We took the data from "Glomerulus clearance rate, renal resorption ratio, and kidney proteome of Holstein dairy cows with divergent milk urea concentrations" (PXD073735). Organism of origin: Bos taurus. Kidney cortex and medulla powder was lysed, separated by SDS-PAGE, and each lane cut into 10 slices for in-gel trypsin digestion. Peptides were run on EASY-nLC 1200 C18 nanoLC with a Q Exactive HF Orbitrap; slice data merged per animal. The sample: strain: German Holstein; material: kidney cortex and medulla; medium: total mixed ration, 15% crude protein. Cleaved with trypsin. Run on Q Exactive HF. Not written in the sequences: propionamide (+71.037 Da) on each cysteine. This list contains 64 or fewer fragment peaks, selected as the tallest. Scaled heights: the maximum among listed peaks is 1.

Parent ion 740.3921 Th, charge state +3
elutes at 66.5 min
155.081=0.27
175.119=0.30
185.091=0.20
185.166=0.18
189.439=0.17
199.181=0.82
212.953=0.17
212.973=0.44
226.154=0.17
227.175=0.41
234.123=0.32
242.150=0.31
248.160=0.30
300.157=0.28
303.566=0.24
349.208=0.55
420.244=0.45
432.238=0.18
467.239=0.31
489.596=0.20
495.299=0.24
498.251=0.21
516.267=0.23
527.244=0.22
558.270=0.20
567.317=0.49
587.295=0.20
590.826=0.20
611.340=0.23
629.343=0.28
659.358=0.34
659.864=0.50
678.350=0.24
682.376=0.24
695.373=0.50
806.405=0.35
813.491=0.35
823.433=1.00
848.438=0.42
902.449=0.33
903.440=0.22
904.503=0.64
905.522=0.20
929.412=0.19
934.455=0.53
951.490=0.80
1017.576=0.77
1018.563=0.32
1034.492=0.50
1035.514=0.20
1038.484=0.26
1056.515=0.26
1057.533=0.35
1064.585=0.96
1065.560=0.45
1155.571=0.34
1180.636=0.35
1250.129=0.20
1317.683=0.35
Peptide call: LLSDTVASDPGVLQQQFATTK - confident, 99%
PTMs: none | Matched intensity: 52% | Species: Bos taurus | Order not fixed by the main ion series: S3-V6, A7-D9, P10-G11, T20-K21
Fragment ions:
155.081=0.27 (internal PG)
175.119=0.30 (unknown)
185.091=0.20 (unknown)
185.166=0.18 (unknown)
189.439=0.17 (unknown)
199.181=0.82 (a2)
212.953=0.17 (unknown)
212.973=0.44 (unknown)
226.154=0.17 (unknown)
227.175=0.41 (b2)
234.123=0.32 (unknown)
242.150=0.31 (internal LQ)
248.160=0.30 (y2)
300.157=0.28 (unknown)
303.566=0.24 (unknown)
349.208=0.55 (y3)
420.244=0.45 (y4)
432.238=0.18 (unknown)
467.239=0.31 (y8-H2O²⁺)
489.596=0.20 (unknown)
495.299=0.24 (unknown)
498.251=0.21 (unknown)
516.267=0.23 (unknown)
527.244=0.22 (unknown)
558.270=0.20 (unknown)
567.317=0.49 (y5)
587.295=0.20 (unknown)
590.826=0.20 (unknown)
611.340=0.23 (b6-H2O)
629.343=0.28 (b6)
659.358=0.34 (y12²⁺)
659.864=0.50 (y12²⁺ M+1)
678.350=0.24 (y6-NH3)
682.376=0.24 (b7-H2O)
695.373=0.50 (y6)
806.405=0.35 (y7-NH3)
813.491=0.35 (unknown)
823.433=1.00 (y7)
848.438=0.42 (unknown)
902.449=0.33 (b9)
903.440=0.22 (unknown)
904.503=0.64 (unknown)
905.522=0.20 (unknown)
929.412=0.19 (unknown)
934.455=0.53 (y8-NH3)
951.490=0.80 (y8)
1017.576=0.77 (unknown)
1018.563=0.32 (unknown)
1034.492=0.50 (unknown)
1035.514=0.20 (unknown)
1038.484=0.26 (unknown)
1056.515=0.26 (b11)
1057.533=0.35 (unknown)
1064.585=0.96 (y9)
1065.560=0.45 (unknown)
1155.571=0.34 (b12)
1180.636=0.35 (unknown)
1250.129=0.20 (unknown)
1317.683=0.35 (unknown)